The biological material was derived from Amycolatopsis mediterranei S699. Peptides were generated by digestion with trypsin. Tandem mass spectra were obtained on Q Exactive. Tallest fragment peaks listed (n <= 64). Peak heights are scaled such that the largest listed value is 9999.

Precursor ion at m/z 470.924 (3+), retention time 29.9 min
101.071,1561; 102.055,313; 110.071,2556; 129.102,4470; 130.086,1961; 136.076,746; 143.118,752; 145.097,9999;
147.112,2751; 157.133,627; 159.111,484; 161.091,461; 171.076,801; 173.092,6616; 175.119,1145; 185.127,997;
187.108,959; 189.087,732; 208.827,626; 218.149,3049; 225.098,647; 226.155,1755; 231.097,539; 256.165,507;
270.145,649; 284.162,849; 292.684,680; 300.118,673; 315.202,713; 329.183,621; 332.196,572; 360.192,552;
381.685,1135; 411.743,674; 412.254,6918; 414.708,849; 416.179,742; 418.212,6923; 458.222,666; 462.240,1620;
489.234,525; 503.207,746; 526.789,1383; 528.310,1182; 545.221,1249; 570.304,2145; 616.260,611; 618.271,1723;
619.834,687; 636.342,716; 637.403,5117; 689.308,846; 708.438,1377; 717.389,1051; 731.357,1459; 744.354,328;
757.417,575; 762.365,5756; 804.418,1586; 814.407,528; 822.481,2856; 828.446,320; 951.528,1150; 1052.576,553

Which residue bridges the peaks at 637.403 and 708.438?
The separation is 71.035, consistent with alanine (A) at residue mass 71.037.

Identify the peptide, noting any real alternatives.
1. TAVSTENAPKPPAK, 99%

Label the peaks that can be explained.
102.06 Imm-E, 129.10 y1-H2O, 130.09 y1-NH3, 145.10 a2, 147.11 y1, 159.11 internal-VS-CO, 161.09 internal-ST-CO, 171.08 internal-ST-H2O, 173.09 b2, 187.11 internal-VS, 189.09 internal-ST, 218.15 y2, 226.16 internal-PK, 231.10 internal-TE, 315.20 y3, 411.74 y8++, 412.25 y4, 416.18 internal-TENA, 526.79 y10++, 570.30 y11++, 619.83 y12++, 637.40 y6, 708.44 y7, 822.48 y8, 951.53 y9, 1052.58 y10